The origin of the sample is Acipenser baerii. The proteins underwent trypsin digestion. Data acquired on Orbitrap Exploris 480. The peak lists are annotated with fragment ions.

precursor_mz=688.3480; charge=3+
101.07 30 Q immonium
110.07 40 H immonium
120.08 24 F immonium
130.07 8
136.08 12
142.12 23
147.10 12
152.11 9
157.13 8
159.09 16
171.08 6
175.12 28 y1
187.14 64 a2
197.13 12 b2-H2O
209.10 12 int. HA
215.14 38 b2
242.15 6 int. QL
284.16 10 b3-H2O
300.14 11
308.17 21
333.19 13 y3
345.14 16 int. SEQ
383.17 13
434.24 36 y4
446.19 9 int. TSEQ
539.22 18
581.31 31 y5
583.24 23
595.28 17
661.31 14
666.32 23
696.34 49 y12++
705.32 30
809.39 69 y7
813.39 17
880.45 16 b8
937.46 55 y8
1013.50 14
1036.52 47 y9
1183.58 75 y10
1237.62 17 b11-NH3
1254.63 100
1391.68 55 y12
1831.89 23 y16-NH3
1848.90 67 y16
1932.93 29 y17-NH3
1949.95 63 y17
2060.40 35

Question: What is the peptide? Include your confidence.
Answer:
  ITSEQLHAFVQNNFTSAR | very strong, 99%